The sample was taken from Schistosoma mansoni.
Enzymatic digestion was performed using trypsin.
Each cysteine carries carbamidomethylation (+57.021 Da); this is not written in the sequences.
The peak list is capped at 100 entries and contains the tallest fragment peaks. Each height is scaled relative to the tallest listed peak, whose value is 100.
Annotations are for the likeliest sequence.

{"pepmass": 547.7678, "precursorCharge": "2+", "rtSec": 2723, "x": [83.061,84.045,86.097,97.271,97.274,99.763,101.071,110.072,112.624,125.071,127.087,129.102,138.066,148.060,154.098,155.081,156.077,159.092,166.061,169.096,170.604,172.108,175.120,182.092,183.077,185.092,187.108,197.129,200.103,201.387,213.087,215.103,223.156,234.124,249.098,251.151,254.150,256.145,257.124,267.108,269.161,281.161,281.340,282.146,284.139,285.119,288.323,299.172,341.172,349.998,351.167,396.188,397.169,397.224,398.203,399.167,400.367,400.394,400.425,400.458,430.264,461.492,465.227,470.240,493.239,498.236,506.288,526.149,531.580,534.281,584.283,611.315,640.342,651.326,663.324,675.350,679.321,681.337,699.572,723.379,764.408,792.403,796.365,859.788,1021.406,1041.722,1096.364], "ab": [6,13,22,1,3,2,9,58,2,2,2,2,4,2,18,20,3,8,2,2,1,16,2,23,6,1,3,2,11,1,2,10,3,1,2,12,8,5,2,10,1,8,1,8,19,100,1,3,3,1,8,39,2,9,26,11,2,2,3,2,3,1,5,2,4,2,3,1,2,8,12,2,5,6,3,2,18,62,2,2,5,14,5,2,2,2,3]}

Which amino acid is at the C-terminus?
E, that is, glutamate.

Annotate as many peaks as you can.
148.060 y1 +E; 285.119 y2 +H; 398.203 y3 +I; 584.283 y4 +W; 681.337 y5 +P; 341.172 y5(2+); 796.365 y6 +D; 200.103 b2 +QA; 299.172 b3 +V; 267.108 y2-18; 663.324 y5-18; 182.092 b2-18; 183.077 b2-17; 281.161 b3-18; 282.146 b3-17; 396.188 b4-18; 397.169 b4-17; 493.239 b5-18; 679.321 b6-18; 792.403 b7-18; 101.071 a1; 172.108 a2; 185.092 internal DP-28; 187.108 internal VD-28; 213.087 internal DP; 215.103 internal VD; 223.156 internal IH-28; 251.151 internal IH; 256.145 internal PW-28; 284.139 internal PW; 397.224 internal PWI; 399.167 internal DPW; 498.236 internal VDPW; 534.281 internal PWIH; 84.045 imm. E-18; 86.097 imm. L/I; 110.072 imm. H; 159.092 imm. W

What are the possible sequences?
QAVDPWIHE (confidence 99%)

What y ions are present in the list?
y1, y2, y3, y4, y5 and y6.

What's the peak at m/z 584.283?
m/z 584.283 represents y4, namely the last 4 residues (WIHE), charge 1+.

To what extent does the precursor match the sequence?
We calculate m/z 547.7669, so the error is +1.6 ppm.